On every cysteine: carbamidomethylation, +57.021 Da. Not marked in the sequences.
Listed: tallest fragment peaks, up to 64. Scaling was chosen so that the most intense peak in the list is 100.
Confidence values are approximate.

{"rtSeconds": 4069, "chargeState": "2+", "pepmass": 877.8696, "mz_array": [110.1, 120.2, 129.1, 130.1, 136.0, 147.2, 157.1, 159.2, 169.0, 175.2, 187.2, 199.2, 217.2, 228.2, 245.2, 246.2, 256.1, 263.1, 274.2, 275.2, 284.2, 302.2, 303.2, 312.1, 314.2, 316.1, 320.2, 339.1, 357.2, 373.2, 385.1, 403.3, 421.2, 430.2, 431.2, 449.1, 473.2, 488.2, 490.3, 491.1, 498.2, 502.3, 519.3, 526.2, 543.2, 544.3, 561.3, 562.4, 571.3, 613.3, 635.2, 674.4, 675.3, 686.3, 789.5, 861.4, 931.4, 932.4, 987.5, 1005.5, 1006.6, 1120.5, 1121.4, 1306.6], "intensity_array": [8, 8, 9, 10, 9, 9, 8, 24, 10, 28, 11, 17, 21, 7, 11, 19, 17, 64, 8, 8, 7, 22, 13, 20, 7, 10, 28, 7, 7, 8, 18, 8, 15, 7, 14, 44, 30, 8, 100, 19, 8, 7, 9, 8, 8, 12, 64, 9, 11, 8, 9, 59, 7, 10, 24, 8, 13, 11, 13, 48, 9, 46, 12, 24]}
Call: M[Oxidation]DGEWDESDIAPFAR
Confidence: confident
Other contenders: nothing close
Modifications: oxidation on M1; Formula: C75H107N19O28S; Measured neutral mass: 1753.725 Da
Fragment annotation: y1-H2O at 157.1; imm. W at 159.2; y1 at 175.2; y2-H2O at 228.2; b2-H2O at 245.2; y2 at 246.2; b2 at 263.1; b3-H2O at 302.2; b3 at 320.2; a4 at 421.2; b4-H2O at 431.2; b4 at 449.1; y4-NH3 at 473.2; y4 at 490.3; y4 iso1 at 491.1; y5-H2O at 543.2; y5-NH3 at 544.3; y5 at 561.3; y5 iso1 at 562.4; b5 at 635.2; y6 at 674.4; y6 iso1 at 675.3; y7 at 789.5; b7-H2O at 861.4; y9-H2O at 987.5; y9 at 1005.5; y9 iso1 at 1006.6; y10 at 1120.5; y10 iso1 at 1121.4; y11 at 1306.6

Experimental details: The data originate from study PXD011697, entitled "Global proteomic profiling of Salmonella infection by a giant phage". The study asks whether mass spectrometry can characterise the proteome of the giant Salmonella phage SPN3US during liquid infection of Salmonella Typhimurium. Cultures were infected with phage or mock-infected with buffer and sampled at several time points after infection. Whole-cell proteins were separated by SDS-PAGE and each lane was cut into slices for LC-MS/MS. Experimental condition: organism: Salmonella enterica serovar Typhimurium; material: cells; medium: M9CA medium with glucose. Protein digestion was performed with trypsin. The mass spectrometer used for acquisition was Orbitrap Fusion Lumos. Low-resolution MS/MS; allow 0.5 m/z on fragment masses.